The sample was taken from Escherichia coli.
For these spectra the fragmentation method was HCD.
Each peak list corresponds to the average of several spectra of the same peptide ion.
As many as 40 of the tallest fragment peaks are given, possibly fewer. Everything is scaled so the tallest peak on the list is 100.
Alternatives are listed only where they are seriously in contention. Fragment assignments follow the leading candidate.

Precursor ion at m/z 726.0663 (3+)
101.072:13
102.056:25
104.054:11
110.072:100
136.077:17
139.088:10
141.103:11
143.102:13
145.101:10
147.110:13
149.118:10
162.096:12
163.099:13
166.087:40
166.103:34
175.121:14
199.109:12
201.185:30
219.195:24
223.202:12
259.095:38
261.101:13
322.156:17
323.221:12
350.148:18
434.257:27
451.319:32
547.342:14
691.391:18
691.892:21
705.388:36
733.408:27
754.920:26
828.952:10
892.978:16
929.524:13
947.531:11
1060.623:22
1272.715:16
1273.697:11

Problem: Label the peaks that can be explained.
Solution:
ion	m/z
y1	166.09
b1	434.26
b2	547.34
b4	733.41
b6	947.53
b7	1060.62
b9	1272.72
b10++	705.39
b11++	754.92
b13++	892.98
b6-H2O	929.52
int PDH	350.15
immonium E	102.06
immonium H	110.07
b9 M+1	1273.70

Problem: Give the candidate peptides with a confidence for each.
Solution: (itraq8)-EIGEITLPDHVFELIF
Confidence: high

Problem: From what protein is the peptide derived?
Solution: Regulatory ATPase RavA (ravA, P31473), residues 218 to 233.